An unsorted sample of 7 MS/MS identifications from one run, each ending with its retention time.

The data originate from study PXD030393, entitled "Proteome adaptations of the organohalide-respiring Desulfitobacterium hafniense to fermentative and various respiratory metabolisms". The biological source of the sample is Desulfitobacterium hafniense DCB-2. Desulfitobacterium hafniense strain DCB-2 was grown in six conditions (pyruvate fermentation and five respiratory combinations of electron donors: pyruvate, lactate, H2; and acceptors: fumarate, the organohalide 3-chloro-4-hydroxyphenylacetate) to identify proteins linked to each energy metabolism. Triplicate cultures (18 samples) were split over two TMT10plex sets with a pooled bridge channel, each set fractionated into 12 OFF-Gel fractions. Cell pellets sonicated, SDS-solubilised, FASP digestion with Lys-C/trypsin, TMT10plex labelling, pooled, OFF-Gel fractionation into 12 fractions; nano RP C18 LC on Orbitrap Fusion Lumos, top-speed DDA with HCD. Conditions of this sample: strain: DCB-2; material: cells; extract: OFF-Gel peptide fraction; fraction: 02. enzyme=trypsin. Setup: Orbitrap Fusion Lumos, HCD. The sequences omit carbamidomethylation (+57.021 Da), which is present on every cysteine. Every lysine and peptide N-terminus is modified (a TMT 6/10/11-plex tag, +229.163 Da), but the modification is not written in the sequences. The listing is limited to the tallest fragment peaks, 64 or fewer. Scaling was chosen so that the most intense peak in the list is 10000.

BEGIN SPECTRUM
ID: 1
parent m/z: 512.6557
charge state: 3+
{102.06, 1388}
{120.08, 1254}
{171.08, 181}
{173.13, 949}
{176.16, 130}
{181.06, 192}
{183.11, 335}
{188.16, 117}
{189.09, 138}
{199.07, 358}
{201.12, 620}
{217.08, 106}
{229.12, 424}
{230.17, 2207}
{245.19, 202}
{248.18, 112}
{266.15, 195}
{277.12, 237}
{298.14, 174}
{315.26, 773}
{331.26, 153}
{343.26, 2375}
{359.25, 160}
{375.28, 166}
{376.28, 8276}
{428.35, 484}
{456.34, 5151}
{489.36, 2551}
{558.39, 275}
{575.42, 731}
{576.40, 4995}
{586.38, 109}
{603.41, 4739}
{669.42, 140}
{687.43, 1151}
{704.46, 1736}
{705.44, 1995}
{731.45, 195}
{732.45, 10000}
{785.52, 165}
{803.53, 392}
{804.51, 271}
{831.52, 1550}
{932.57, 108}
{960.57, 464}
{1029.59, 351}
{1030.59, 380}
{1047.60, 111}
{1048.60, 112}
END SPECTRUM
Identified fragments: 376.28 -> y1+ +K, 489.36 -> y2+ +L, 245.19 -> y2++, 576.40 -> y3+ +S, 705.44 -> y4+ +E, 804.51 -> y5+ +V, 343.26 -> b1+ +L, 456.34 -> b2+ +L, 603.41 -> b3+ +F, 732.45 -> b4+ +E, 831.52 -> b5+ +V, 960.57 -> b6+ +E, 1047.60 -> b7+ +S, 359.25 -> y1-NH3+, 558.39 -> y3-H2O+, 687.43 -> y4-H2O+, 1029.59 -> b7-H2O+, 315.26 -> a1+, 428.35 -> a2+, 575.42 -> a3+, 704.46 -> a4+, 803.53 -> a5+, 932.57 -> a6+, 173.13 -> int. SL-CO, 183.11 -> int. SL-H2O, 189.09 -> int. ES-CO, 199.07 -> int. ES-H2O, 201.12 -> int. SL, 217.08 -> int. ES, 229.12 -> int. EV, 277.12 -> int. FE, 102.06 -> Imm-E, 120.08 -> Imm-F, 230.17 -> tag ion, 1030.59 -> b7-H2O+ isotope, 1048.60 -> b7+ isotope
Likeliest peptide: LLFEVESLK
Match confidence: very high
tR = 115.7 min

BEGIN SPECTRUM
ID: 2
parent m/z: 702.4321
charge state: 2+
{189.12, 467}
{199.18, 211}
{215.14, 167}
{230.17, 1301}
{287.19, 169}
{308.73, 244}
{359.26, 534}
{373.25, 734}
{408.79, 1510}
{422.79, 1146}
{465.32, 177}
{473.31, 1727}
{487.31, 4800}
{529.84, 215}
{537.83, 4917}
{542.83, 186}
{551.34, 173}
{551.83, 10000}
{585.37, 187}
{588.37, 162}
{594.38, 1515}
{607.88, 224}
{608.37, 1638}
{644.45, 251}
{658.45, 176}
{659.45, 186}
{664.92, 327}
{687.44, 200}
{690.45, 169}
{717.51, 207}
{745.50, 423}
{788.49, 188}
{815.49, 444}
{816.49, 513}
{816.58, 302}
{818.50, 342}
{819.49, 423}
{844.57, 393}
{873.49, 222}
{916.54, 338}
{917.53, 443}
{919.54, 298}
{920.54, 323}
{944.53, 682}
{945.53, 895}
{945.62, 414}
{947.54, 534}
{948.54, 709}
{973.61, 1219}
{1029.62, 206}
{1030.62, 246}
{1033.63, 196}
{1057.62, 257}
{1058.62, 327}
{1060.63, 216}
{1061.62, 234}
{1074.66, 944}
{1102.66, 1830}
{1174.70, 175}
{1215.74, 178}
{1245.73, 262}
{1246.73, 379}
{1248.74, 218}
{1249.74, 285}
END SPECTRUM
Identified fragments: 189.12 -> y2+ +LG, 287.19 -> b1+ +G, 644.45 -> b2+ +K, 745.50 -> b3+ +T, 844.57 -> b4+ +V, 422.79 -> b4++, 973.61 -> b5+ +E, 487.31 -> b5++, 1102.66 -> b6+ +E, 551.83 -> b6++, 1215.74 -> b7+ +I, 608.37 -> b7++, 664.92 -> b8++ +L, 542.83 -> b6-H2O++, 717.51 -> a3+, 816.58 -> a4+, 945.62 -> a5+, 1074.66 -> a6+, 230.17 -> tag ion
Likeliest peptide: GKTVEEILG
Match confidence: very high
tR = 87.9 min

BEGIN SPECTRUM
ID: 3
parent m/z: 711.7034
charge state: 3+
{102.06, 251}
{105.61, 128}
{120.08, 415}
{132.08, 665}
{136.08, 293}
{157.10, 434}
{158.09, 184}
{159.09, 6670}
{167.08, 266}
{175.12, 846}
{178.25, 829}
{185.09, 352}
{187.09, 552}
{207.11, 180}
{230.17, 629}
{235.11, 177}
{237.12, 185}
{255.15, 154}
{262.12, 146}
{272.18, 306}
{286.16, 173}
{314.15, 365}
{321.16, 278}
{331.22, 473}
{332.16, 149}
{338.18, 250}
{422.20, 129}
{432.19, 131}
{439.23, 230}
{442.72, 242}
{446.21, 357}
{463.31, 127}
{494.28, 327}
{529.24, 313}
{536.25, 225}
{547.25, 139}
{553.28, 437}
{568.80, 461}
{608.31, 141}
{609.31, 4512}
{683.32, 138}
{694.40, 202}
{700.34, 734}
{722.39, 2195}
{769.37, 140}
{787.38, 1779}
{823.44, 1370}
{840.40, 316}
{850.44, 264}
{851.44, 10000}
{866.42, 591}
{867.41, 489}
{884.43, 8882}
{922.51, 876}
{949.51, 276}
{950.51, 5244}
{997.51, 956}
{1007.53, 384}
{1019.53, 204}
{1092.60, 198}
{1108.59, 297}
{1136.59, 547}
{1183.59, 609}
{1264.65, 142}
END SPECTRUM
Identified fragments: 175.12 -> y1+ +R, 338.18 -> y2+ +Y, 439.23 -> y3+ +T, 553.28 -> y4+ +N, 700.34 -> y5+ +F, 787.38 -> y6+ +S, 884.43 -> y7+ +P, 442.72 -> y7++, 997.51 -> y8+ +L, 1183.59 -> y9+ +W, 331.22 -> b1+ +T, 494.28 -> b2+ +Y, 609.31 -> b3+ +D, 722.39 -> b4+ +L, 851.44 -> b5+ +E, 950.51 -> b6+ +V, 1136.59 -> b7+ +W, 158.09 -> y1-NH3+, 321.16 -> y2-NH3+, 422.20 -> y3-NH3+, 536.25 -> y4-NH3+, 683.32 -> y5-NH3+, 769.37 -> y6-H2O+, 866.42 -> y7-H2O+, 867.41 -> y7-NH3+, 1264.65 -> y10-H2O+, 694.40 -> a4+, 823.44 -> a5+, 922.51 -> a6+, 1108.59 -> a7+, 157.10 -> int. PS-CO, 167.08 -> int. PS-H2O, 185.09 -> int. PS, 207.11 -> int. SF-CO, 235.11 -> int. SF, 262.12 -> int. FN, 286.16 -> int. VW, 314.15 -> int. PSF-H2O, 332.16 -> int. PSF, 446.21 -> int. PSFN, 547.25 -> int. PSFNT, 102.06 -> Imm-E, 120.08 -> Imm-F, 136.08 -> Imm-Y, 159.09 -> Imm-W, 230.17 -> tag ion
Likeliest peptide: TYDLEVWLPSFNTYR
Match confidence: very high
tR = 120.6 min

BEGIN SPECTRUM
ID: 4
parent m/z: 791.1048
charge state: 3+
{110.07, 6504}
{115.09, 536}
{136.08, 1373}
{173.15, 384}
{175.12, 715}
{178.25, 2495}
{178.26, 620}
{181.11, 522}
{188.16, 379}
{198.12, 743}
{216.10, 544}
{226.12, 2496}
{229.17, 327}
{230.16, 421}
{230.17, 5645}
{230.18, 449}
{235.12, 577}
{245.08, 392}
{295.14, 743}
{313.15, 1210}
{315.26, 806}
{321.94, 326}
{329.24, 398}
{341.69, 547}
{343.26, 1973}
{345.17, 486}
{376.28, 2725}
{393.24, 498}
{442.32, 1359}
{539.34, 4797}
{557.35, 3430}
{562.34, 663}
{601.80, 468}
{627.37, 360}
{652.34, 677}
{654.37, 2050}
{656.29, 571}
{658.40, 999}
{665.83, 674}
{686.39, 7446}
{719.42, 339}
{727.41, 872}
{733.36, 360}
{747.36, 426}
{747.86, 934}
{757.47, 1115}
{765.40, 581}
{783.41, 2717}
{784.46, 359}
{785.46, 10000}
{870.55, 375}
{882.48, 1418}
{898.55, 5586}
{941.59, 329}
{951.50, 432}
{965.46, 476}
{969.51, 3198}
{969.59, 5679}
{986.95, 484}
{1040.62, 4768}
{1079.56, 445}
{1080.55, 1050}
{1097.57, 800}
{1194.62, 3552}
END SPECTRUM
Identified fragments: 376.28 -> y1+ +K, 539.34 -> y2+ +Y, 654.37 -> y3+ +D, 783.41 -> y4+ +E, 882.48 -> y5+ +V, 969.51 -> y6+ +S, 1097.57 -> y7+ +Q, 1194.62 -> y8+ +P, 343.26 -> b1+ +L, 442.32 -> b2+ +V, 557.35 -> b3+ +D, 686.39 -> b4+ +E, 785.46 -> b5+ +V, 898.55 -> b6+ +I, 969.59 -> b7+ +A, 1040.62 -> b8+ +A, 765.40 -> y4-H2O+, 951.50 -> y6-H2O+, 1079.56 -> y7-H2O+, 1080.55 -> y7-NH3+, 315.26 -> a1+, 658.40 -> a4+, 757.47 -> a5+, 870.55 -> a6+, 941.59 -> a7+, 198.12 -> int. PQ-CO, 216.10 -> int. QS, 226.12 -> int. PQ, 235.12 -> int. HP, 245.08 -> int. DE, 295.14 -> int. PQS-H2O, 313.15 -> int. PQS, 656.29 -> int. PQSVED, 110.07 -> Imm-H, 136.08 -> Imm-Y, 230.17 -> tag ion
Likeliest peptide: LVDEVIAAHPQSVEDYK
Match confidence: very high
tR = 92.1 min

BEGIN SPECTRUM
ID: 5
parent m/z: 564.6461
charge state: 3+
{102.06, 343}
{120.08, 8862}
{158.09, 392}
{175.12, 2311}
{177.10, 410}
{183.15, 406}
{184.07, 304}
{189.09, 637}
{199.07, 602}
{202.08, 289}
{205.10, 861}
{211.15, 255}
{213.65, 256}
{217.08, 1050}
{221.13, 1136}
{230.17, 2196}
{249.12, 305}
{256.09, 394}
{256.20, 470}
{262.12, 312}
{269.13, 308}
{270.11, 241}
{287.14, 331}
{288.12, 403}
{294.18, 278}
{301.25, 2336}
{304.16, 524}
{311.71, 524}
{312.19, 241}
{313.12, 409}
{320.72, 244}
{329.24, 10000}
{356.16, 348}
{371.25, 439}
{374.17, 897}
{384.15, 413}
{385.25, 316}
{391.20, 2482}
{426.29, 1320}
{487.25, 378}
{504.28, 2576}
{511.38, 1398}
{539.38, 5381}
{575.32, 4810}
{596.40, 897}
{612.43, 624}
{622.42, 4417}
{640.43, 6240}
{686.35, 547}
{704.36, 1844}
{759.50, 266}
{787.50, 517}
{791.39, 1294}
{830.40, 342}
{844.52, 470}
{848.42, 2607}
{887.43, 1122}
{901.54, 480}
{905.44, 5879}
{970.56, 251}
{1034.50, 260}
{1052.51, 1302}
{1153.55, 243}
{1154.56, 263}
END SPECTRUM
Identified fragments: 175.12 -> y1+ +R, 304.16 -> y2+ +E, 391.20 -> y3+ +S, 504.28 -> y4+ +L, 575.32 -> y5+ +A, 704.36 -> y6+ +E, 791.39 -> y7+ +S, 848.42 -> y8+ +G, 905.44 -> y9+ +G, 1052.51 -> y10+ +F, 1153.55 -> y11+ +T, 329.24 -> b1+ +V, 426.29 -> b2+ +P, 539.38 -> b3+ +I, 640.43 -> b4+ +T, 787.50 -> b5+ +F, 844.52 -> b6+ +G, 901.54 -> b7+ +G, 158.09 -> y1-NH3+, 287.14 -> y2-NH3+, 374.17 -> y3-NH3+, 487.25 -> y4-NH3+, 686.35 -> y6-H2O+, 830.40 -> y8-H2O+, 887.43 -> y9-H2O+, 1034.50 -> y10-H2O+, 622.42 -> b4-H2O+, 970.56 -> b8-H2O+, 301.25 -> a1+, 511.38 -> a3+, 612.43 -> a4+, 759.50 -> a5+, 177.10 -> int. FG-CO, 183.15 -> int. PI-CO, 184.07 -> int. GGS-H2O, 189.09 -> int. SE-CO, 199.07 -> int. SE-H2O, 202.08 -> int. GGS, 205.10 -> int. FG, 211.15 -> int. PI, 217.08 -> int. SE, 221.13 -> int. TF-CO, 249.12 -> int. TF, 262.12 -> int. FGG, 270.11 -> int. SEA-H2O, 288.12 -> int. SEA, 294.18 -> int. PIT-H2O, 312.19 -> int. PIT, 102.06 -> Imm-E, 120.08 -> Imm-F, 230.17 -> tag ion, 1154.56 -> y11+ isotope
Likeliest peptide: VPITFGGSEALSER
Match confidence: very high
tR = 93.0 min

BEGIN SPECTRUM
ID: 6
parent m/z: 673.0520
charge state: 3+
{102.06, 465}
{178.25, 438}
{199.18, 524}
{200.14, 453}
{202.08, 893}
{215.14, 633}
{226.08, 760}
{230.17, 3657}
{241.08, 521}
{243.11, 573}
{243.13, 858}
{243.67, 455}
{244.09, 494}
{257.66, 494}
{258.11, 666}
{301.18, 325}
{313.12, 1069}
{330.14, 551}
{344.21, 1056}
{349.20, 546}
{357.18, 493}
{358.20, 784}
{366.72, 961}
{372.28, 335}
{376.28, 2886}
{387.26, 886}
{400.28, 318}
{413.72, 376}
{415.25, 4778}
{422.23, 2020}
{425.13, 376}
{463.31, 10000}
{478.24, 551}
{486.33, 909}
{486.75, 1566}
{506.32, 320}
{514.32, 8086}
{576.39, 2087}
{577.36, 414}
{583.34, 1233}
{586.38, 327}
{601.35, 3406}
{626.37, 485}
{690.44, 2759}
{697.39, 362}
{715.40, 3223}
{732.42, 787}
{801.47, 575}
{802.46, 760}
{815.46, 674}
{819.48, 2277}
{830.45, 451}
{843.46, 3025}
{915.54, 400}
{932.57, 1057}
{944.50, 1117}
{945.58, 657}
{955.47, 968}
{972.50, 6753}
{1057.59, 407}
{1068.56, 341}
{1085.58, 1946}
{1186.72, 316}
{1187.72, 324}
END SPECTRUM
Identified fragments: 376.28 -> y1+ +K, 463.31 -> y2+ +S, 576.39 -> y3+ +I, 690.44 -> y4+ +N, 819.48 -> y5+ +E, 932.57 -> y6+ +L, 344.21 -> b1+ +N, 415.25 -> b2+ +A, 514.32 -> b3+ +V, 601.35 -> b4+ +S, 715.40 -> b5+ +N, 843.46 -> b6+ +Q, 972.50 -> b7+ +E, 1085.58 -> b8+ +L, 801.47 -> y5-H2O+, 802.46 -> y5-NH3+, 915.54 -> y6-NH3+, 583.34 -> b4-H2O+, 697.39 -> b5-H2O+, 955.47 -> b7-NH3+, 1068.56 -> b8-NH3+, 387.26 -> a2+, 486.33 -> a3+, 815.46 -> a6+, 944.50 -> a7+, 1057.59 -> a8+, 202.08 -> int. SN, 215.14 -> int. EL-CO, 226.08 -> int. EN-H2O, 243.11 -> int. NQ, 243.13 -> int. EL, 244.09 -> int. EN, 258.11 -> int. QE, 330.14 -> int. SNQ, 357.18 -> int. LEN, 102.06 -> Imm-E, 230.17 -> tag ion
Likeliest peptide: NAVSNQELLENISK
Match confidence: very high
tR = 88.0 min

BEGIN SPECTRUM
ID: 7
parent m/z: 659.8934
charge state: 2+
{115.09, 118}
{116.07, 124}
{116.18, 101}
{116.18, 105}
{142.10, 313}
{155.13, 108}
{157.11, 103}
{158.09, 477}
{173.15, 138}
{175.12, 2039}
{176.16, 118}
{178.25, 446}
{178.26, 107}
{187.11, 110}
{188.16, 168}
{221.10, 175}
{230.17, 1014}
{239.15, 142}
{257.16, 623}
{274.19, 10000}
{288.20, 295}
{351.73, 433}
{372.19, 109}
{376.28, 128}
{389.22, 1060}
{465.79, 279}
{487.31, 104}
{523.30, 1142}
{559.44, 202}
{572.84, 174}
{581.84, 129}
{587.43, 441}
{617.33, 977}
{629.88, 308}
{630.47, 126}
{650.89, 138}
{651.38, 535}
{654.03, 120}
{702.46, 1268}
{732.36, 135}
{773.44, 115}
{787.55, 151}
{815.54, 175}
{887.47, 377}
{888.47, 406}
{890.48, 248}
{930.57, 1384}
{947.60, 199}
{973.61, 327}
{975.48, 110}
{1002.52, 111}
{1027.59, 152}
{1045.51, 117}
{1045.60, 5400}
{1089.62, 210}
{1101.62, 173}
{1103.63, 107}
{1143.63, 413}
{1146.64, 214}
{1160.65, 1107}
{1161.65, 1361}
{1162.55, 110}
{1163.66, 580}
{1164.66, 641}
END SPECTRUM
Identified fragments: 175.12 -> y1+ +R, 274.19 -> y2+ +V, 389.22 -> y3+ +D, 617.33 -> y5+ +ID, 732.36 -> y6+ +D, 587.43 -> b1+ +K, 702.46 -> b2+ +D, 815.54 -> b3+ +I, 930.57 -> b4+ +D, 465.79 -> b4++, 1045.60 -> b5+ +D, 523.30 -> b5++, 572.84 -> b6++ +V, 157.11 -> y1-H2O+, 158.09 -> y1-NH3+, 257.16 -> y2-NH3+, 372.19 -> y3-NH3+, 1027.59 -> b5-H2O+, 559.44 -> a1+, 787.55 -> a3+, 650.89 -> p-H2O++, 651.38 -> p-NH3++, 230.17 -> tag ion
Likeliest peptide: KDIDDVR
Match confidence: very high
tR = 58.0 min